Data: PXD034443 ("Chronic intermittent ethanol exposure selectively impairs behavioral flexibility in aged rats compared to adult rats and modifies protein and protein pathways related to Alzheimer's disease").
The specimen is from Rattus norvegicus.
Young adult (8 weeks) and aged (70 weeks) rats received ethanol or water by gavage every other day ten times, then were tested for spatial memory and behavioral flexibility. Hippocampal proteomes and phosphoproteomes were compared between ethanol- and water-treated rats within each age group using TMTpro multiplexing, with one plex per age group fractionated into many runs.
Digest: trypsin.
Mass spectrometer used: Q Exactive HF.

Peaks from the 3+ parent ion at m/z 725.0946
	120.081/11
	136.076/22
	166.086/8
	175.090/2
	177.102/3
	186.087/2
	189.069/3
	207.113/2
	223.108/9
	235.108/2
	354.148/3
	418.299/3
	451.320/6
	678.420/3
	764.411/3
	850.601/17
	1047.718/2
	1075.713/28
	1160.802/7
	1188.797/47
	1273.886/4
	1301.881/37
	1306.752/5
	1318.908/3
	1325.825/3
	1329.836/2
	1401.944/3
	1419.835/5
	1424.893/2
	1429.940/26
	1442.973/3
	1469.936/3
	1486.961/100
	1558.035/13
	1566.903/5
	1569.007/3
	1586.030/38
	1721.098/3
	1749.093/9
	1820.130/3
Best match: (+304.21)-LK(+304.21)PQLLQGVYAMGF, 0.99
Molecular formula: C90[13C]14H167N19[15N]4O24S; Calculated monoisotopic mass: 2172.2626 Da; Precursor error: -0.3 ppm; Backbone bonds with an ion: 12 of 13; Measured neutral mass: 2172.262 Da
Annotation:
- y_1, 166.086
- y_2, 223.108
- y_3, 354.148
- b_1, 418.299
- b_2, 850.601
- b_4, 1075.713
- b_5, 1188.797
- b_6, 1301.881
- b_7, 1429.940
- b_8, 1486.961
- b_9, 1586.030
- b_10, 1749.093
- b_11, 1820.130
- b_8-NH3, 1469.936
- b_9-NH3, 1569.007
- a_4, 1047.718
- a_5, 1160.802
- a_6, 1273.886
- a_7, 1401.944
- a_9, 1558.035
- a_10, 1721.098
- int(QG), 186.087
- int(MG), 189.069
- int(YA-CO), 207.113
- int(YA), 235.108
- imm(F), 120.081
- imm(Y), 136.076